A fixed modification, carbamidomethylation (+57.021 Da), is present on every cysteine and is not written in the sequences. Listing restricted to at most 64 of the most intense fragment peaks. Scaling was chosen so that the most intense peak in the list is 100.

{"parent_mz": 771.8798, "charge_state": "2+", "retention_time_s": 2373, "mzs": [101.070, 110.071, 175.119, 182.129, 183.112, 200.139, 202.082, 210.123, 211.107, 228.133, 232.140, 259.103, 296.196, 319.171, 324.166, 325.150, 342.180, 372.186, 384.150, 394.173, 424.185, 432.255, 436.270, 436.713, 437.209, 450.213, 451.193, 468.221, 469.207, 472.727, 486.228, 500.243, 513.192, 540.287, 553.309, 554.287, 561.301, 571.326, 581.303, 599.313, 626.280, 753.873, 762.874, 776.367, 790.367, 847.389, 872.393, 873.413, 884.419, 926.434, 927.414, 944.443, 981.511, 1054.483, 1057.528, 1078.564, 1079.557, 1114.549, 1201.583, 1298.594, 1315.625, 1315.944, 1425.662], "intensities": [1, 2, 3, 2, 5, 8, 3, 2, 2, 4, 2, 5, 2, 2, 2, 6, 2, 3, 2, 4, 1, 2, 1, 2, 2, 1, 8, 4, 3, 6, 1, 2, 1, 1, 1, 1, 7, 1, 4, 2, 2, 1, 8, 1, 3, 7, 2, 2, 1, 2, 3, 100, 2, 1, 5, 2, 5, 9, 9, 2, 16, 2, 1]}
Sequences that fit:
  QVNSGLPGGGDEISGR (confidence 99%)
Modifications: none; Calculated monoisotopic mass: 1541.7434 Da; Precursor neutral mass: 1541.745 Da
Marked peaks:
* 101.070 = a1
* 175.119 = y1
* 200.139 = a2
* 202.082 = int. NS
* 210.123 = b2-H2O
* 211.107 = b2-NH3
* 228.133 = b2
* 232.140 = y2
* 259.103 = int. NSG
* 319.171 = y3
* 324.166 = b3-H2O
* 325.150 = b3-NH3
* 342.180 = b3
* 372.186 = int. NSGL
* 384.150 = int. PGGGD
* 432.255 = y4
* 468.221 = b5-H2O
* 469.207 = b5-NH3
* 472.727 = y10^2
* 486.228 = b5
* 513.192 = int. PGGGDE
* 561.301 = y5
* 581.303 = b6-H2O
* 599.313 = b6
* 762.874 = p-H2O^2
* 790.367 = y8
* 847.389 = y9
* 926.434 = y10-H2O
* 927.414 = y10-NH3
* 944.443 = y10
* 1057.528 = y11
* 1114.549 = y12
* 1201.583 = y13
* 1298.594 = y14-NH3
* 1315.625 = y14

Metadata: Organism of origin: Toxoplasma gondii ME49. Experimental condition: strain: ME49; extract: in-gel tryptic digest. Proteolysis was carried out with trypsin. Which instrument? Orbitrap Eclipse.